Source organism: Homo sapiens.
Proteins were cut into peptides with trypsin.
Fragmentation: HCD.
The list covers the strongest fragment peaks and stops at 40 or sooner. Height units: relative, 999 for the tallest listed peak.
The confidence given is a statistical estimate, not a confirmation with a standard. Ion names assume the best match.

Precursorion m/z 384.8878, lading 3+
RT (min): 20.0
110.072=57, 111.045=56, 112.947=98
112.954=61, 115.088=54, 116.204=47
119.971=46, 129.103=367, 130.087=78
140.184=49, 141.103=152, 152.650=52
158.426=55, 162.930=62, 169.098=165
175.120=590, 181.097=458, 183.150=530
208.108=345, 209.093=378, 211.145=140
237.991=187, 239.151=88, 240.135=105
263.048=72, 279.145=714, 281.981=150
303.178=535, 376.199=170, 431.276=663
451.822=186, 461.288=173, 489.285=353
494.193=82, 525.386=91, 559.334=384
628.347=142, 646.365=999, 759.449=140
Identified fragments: 175.120 y(1), 303.178 y(2), 431.276 y(3), 559.334 y(4), 646.365 y(5), 759.449 y(6), 208.108 b(2)-H2O, 209.093 b(2)-NH3, 279.145 b(3)-H2O, 376.199 b(4)-H2O, 489.285 b(5)-H2O, 141.103 PA-CO internal, 169.098 PA internal, 183.150 PL-CO internal, 211.145 PL internal
Candidate sequences: {"QPAPLSQKQR": "99%"}
Calculated mass: 1151.6411 Da; Precursor mass error: +0.4 ppm; From protein: Plexin-A4 (PLXNA4, Q9HCM2); Location: 29-38